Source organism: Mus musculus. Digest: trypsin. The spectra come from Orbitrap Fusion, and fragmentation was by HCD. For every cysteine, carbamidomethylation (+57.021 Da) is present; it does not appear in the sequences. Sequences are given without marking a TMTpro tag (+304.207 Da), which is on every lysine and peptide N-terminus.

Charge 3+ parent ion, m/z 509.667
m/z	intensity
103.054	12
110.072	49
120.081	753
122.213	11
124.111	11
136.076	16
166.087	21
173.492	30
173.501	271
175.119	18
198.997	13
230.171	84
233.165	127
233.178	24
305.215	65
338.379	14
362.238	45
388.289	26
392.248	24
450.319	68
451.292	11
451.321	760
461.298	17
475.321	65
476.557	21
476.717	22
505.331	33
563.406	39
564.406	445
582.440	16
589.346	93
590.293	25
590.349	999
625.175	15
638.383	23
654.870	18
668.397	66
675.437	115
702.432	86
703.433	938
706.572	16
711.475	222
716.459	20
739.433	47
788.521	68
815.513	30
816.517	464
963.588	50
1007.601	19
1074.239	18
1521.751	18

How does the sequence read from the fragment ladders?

Charge 3+ and m/z 509.667 put the neutral mass of the precursor at 1525.979 Da.

The y ions, taken from the C-terminus, build up from water plus a proton (19.018):
y1 451.321: +432.303 = K(+304.21)
y2 564.406: +113.085 = L/I
y3 711.475: +147.069 = F
The gap from the last y ion to the whole peptide (MH+) is 815.51, which corresponds to a gap, left open

b series from the N-terminal end, starting value H+ (1.007):
b1 362.238: +361.231 = G with the terminal +304.21
b2 475.321: +113.083 = L/I
b3 590.349: +115.028 = D
b4 703.433: +113.084 = L/I
b5 816.517: +113.084 = L/I
b6 963.588: +147.071 = F
MH+ - H2O - last b ion: 545.39 = a gap that may be K(+304.21) + L/I (this step gives no order)

The matching sequence is GLDLLFLK, which has a calculated mass of 1525.973 Da. Telling L from I takes more than these masses.

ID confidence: 99%
Peak annotations: 590.349 is b3, 703.433 is b4, 451.321 is y1, 120.081 is imm. F, 816.517 is b5, 564.406 is y2, 711.475 is y3, 675.437 is a4, 788.521 is a5, 475.321 is b2, 305.215 is intact tag, 963.588 is b6, 362.238 is b1